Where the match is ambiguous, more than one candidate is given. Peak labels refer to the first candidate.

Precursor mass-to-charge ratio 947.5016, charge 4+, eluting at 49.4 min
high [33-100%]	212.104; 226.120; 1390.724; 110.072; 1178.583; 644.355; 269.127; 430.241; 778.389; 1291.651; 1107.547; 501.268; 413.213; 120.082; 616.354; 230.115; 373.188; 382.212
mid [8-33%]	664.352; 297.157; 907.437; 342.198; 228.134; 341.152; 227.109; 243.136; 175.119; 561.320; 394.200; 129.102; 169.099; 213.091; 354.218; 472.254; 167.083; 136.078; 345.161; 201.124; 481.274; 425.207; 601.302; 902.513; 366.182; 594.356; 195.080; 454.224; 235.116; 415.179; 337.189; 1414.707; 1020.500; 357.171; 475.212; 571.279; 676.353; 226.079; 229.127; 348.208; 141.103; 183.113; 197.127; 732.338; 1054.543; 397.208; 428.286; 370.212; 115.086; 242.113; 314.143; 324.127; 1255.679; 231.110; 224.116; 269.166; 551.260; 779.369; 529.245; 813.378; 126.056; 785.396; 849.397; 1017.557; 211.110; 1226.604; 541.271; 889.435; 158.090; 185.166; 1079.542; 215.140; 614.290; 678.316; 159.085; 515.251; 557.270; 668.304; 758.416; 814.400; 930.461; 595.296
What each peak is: 175.119 is y1 +R, 430.241 is y4 +PAS, 501.268 is y5 +A, 664.352 is y6 +Y, 778.389 is y7 +N, 907.437 is y8 +E, 454.224 is y8^2, 1020.500 is y9 +L, 1107.547 is y10 +S, 1178.583 is y11 +A, 1291.651 is y12 +I, 1390.724 is y13 +V, 230.115 is b3 +ASA, 158.090 is y1-17, 413.213 is y4-17, 212.104 is b3-18, 676.353 is b9-18, 226.120 is int(PAG), 269.127 is int(PNG), 297.157 is int(APAG), 382.212 is int(LPNG), 110.072 is imm H, 120.082 is imm F, 136.078 is imm Y
Interpretation: ASAAPAGAPLHPQDLEFTKLPNGLVIASLENYAPASR
P(correct): 90%
Modifications: none
Formula: C170H268N46O52
Monoisotopic mass: 3785.9741 Da
Mass error: +0.8 ppm
Bonds covered: 12 of 36
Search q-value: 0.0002
From protein: Cytochrome b-c1 complex subunit 2, mitochondrial (LOC100347143, G1SKN0)
Organism: Oryctolagus cuniculus
Precursor neutral mass: 3785.977 Da

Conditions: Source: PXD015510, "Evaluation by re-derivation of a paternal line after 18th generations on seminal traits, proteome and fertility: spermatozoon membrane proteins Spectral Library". The biological source of the sample is Oryctolagus cuniculus cuniculus. Sample details: strain: paternal line R; material: spermatozoa. The digesting enzyme was trypsin. Measurements were performed with TripleTOF 5600 as the instrument.